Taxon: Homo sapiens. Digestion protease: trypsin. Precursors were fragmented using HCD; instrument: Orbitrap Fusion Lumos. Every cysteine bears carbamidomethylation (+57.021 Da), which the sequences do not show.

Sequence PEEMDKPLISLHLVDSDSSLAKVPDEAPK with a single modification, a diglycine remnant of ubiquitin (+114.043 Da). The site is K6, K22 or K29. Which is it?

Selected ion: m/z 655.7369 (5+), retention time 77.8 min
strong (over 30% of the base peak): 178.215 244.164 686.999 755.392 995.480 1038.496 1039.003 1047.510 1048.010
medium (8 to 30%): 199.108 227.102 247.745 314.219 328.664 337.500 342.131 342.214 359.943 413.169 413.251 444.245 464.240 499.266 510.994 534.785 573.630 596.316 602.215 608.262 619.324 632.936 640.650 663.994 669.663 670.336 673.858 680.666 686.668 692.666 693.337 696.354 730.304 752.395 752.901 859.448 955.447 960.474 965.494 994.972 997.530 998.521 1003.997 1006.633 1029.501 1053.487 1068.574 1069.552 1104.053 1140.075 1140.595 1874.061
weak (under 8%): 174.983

y2 at 244.164, y6++ at 328.664 and y7 at 755.392 can be explained by K22 but not by K29. K22 accounts for b17+++ at 640.650, b17++ at 960.474 and b19++ at 1047.510, which K6 cannot do. With the modification at K22, the peptide reads PEEMDKPLISLHLVDSDSSLAK[GG]VPDEAPK.

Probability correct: 99%
Ion assignments: 1039.003 is b19-NH3++, 755.392 is y7, 1048.010 is b19++ isotope, 1038.496 is b19-H2O++, 244.164 is y2, 1047.510 is b19++, 995.480 is b18-NH3++, 640.650 is b17+++, 960.474 is b17++, 1003.997 is b18++, 997.530 is y8, 602.215 is b5, 994.972 is b18-H2O++, 413.169 is PDEA internal, 730.304 is b6, 328.664 is y6++, 342.214 is K[GG]V internal, 444.245 is y4, 1068.574 is y9, 859.448 is b15++, 1104.053 is b20++, 669.663 is b18+++, 464.240 is b12+++, 413.251 is AK[GG]V internal, 227.102 is b2, 752.901 is b13++ isotope, 752.395 is b13++, 499.266 is y8++, 314.219 is K[GG]V-CO internal, 199.108 is a2, 534.785 is y9++, 342.131 is PDE internal